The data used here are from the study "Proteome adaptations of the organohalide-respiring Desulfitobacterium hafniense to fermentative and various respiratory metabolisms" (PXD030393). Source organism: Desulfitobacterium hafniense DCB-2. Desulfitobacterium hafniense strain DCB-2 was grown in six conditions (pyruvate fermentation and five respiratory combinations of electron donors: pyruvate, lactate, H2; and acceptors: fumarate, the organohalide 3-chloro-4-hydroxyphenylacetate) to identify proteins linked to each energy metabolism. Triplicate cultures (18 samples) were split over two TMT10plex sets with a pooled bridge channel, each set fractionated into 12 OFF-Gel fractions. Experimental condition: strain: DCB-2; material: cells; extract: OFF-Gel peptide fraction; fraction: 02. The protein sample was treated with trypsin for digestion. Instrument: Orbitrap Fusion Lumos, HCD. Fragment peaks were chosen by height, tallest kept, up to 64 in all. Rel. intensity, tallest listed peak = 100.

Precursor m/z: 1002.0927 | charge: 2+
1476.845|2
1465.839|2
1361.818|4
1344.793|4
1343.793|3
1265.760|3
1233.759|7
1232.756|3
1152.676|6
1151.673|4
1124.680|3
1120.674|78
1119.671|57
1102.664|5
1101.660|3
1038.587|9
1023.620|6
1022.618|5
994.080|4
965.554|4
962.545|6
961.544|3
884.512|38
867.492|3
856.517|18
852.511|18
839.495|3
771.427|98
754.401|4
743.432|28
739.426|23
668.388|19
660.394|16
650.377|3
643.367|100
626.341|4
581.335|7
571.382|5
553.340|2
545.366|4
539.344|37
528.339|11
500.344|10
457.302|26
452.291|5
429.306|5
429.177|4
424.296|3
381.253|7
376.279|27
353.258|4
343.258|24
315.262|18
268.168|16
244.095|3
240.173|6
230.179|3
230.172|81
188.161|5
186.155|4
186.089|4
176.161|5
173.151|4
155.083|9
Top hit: [TMT6plex]-LNADQIPGILAEYK[TMT6plex] - 99%
Theoretical neutral mass: 2002.1505 Da; Mass error: +10.2 ppm; Cleavages seen: 13 of 13; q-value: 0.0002; Protein match: NADH dehydrogenase (Ubiquinone) 24 kDa subunit (Dhaf_1396, B8G2D4); Location: 147-160; Protein's organism: Desulfitobacterium hafniense
Explained peaks:
- 155.083: int(PG)
- 186.089: int(NA)
- 230.172: whole tag
- 244.095: int(DQ)
- 268.168: int(IPG)
- 315.262: a1
- 343.258: b1
- 376.279: y1
- 381.253: int(IPGI)
- 429.177: int(NADQ)
- 429.306: a2
- 452.291: int(PGILA)
- 457.302: b2
- 500.344: a3
- 528.339: b3
- 539.344: y2
- 581.335: int(PGILAE)
- 626.341: b4-NH3
- 643.367: b4
- 650.377: y3-H2O
- 668.388: y3
- 739.426: y4
- 743.432: a5
- 754.401: b5-NH3
- 771.427: b5
- 852.511: y5
- 856.517: a6
- 867.492: b6-NH3
- 884.512: b6
- 1022.618: y7
- 1023.620: y7 M+1
- 1038.587: b8
- 1101.660: y8-H2O
- 1102.664: y8-H2O M+1
- 1119.671: y8
- 1120.674: y8 M+1
- 1151.673: b9
- 1232.756: y9
- 1343.793: y10-NH3
- 1344.793: y10-NH3 M+1